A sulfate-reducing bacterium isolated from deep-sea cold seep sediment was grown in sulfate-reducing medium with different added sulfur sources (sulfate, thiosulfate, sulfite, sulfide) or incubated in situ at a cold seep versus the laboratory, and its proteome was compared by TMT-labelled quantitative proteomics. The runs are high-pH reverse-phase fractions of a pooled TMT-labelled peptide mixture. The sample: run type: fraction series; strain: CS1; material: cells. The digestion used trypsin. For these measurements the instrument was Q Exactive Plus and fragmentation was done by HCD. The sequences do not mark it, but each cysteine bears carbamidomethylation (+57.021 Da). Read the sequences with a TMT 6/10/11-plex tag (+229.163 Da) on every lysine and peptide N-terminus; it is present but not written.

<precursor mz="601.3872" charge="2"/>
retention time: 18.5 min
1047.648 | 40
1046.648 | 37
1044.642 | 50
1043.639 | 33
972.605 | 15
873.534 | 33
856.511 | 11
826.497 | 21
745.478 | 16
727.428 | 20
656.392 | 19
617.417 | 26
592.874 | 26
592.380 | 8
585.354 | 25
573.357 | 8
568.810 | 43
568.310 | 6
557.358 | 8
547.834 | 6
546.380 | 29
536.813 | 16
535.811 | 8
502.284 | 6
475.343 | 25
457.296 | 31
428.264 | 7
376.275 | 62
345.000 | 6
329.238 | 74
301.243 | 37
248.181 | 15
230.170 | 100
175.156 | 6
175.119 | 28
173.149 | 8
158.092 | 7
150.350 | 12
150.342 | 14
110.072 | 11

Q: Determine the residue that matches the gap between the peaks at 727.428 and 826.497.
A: Gap of 99.069 observed, consistent with residue mass 99.068 for valine (V).

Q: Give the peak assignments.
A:
  230.170 whole tag
  329.238 b1
  376.275 y1
  301.243 a1
  873.534 y6
  457.296 b2
  546.380 y3
  617.417 y4
  592.874 prec-NH3^2
  475.343 y2
  585.354 b3
  826.497 b6
  727.428 b5
  656.392 b4
  745.478 y5
  856.511 y6-NH3
  557.358 a3
  592.380 prec-H2O^2

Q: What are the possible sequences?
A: VQQAAVK
Estimated confidence: 99%

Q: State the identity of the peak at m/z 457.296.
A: At m/z 457.296 the ion is b2, which denotes the first 2 residues (VQ), charge 1+.

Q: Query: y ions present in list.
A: y1, y2, y3, y4, y5 and y6.